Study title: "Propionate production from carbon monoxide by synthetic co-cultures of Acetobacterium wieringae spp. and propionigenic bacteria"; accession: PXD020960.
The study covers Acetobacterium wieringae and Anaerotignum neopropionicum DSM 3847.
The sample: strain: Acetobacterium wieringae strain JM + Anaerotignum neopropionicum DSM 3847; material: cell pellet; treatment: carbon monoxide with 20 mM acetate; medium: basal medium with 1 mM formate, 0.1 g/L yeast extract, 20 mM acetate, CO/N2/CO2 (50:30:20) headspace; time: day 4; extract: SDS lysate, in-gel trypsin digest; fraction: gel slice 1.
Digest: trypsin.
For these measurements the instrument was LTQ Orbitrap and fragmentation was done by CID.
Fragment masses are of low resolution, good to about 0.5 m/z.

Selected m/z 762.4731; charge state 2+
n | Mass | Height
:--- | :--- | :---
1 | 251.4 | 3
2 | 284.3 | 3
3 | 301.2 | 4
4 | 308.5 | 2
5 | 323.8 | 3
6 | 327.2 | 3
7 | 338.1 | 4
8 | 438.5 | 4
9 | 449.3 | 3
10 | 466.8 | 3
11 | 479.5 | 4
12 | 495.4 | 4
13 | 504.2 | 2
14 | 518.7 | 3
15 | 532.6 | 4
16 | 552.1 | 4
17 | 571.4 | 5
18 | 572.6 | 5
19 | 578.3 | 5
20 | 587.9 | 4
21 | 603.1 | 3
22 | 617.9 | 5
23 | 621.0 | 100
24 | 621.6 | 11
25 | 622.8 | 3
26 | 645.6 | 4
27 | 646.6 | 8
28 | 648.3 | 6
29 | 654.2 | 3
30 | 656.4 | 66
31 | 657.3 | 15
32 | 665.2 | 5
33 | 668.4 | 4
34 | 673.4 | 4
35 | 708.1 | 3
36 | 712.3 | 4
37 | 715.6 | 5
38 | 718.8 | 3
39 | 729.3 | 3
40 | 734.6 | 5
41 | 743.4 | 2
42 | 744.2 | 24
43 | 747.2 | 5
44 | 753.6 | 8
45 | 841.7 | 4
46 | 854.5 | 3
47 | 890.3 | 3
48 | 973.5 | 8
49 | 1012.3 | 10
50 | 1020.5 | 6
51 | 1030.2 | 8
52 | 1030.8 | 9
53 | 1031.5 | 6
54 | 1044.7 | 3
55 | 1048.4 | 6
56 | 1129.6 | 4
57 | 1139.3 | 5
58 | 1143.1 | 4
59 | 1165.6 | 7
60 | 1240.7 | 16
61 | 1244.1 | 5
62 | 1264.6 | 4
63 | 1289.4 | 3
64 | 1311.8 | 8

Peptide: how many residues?
Number of residues: 14.

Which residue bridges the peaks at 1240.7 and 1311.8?
Spacing 71.1 -> alanine (A), residue mass 71.0.

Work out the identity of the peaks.
y4 504.2; y8 973.5; y11 1240.7; y11²⁺ 621.0; y12 1311.8; y12²⁺ 656.4; b3 284.3; b10 1020.5; b7-NH3 648.3; parent-H2O²⁺ 753.6

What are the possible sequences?
LVAPLGNELIMLLK
ID confidence: 90%

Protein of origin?
Amino acid ABC transporter permease (yecS_1, A0A1F2PK86, Acetobacterium wieringae), residues 147 to 160; it is shared, with other genes numbering 1.